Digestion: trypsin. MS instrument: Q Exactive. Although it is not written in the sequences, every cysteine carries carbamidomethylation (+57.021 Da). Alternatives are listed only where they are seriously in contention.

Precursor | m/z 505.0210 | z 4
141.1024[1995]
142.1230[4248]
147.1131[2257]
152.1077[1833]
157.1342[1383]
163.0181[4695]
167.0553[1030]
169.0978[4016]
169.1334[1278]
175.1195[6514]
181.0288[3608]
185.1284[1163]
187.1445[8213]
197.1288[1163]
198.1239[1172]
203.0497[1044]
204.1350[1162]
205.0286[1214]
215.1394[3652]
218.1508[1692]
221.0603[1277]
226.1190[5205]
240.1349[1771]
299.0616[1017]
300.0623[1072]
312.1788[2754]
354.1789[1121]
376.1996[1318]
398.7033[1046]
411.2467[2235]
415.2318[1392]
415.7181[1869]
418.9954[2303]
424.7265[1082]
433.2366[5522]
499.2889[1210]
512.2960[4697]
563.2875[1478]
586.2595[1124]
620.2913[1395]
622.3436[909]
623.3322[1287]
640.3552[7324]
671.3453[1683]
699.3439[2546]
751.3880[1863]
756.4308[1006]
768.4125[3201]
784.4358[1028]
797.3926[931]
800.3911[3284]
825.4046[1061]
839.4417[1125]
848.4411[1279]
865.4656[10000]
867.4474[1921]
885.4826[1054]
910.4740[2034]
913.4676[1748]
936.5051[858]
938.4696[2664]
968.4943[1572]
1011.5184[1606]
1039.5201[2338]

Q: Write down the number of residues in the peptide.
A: It has 18 residues.

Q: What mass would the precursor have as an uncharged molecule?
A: It is 2016.055 Da, since (m/z − 1.00728) × 4 gives that value.

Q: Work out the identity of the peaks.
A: 141.1024 (internal-PA-28) | 169.0978 (internal-PA) | 175.1195 (y1) | 187.1445 (a2) | 197.1288 (b2-18) | 198.1239 (internal-PQ-28) | 215.1394 (b2) | 226.1190 (internal-PQ) | 240.1349 (internal-PAA) | 312.1788 (y2) | 354.1789 (internal-PQQ) | 376.1996 (y6-17^2+) | 411.2467 (y3) | 424.7265 (y7-17^2+) | 433.2366 (y7^2+) | 512.2960 (y4) | 622.3436 (y5-18) | 623.3322 (y5-17) | 640.3552 (y5) | 751.3880 (y6-17) | 768.4125 (y6) | 784.4358 (b7) | 848.4411 (y7-17) | 865.4656 (y7) | 885.4826 (a8) | 913.4676 (b8) | 936.5051 (y8)

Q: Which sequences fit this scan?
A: LTLNRGEEPAAPQQTVHR (very strong, 99%)

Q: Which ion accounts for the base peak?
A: What appears at m/z 865.4656 is y7, namely the last 7 residues (PQQTVHR), charge 1+.

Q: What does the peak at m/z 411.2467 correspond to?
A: The ion observed at m/z 411.2467 is y3. It represents the last 3 residues (VHR), charge 1+.

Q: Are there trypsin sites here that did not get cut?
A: 1 in total, after R5.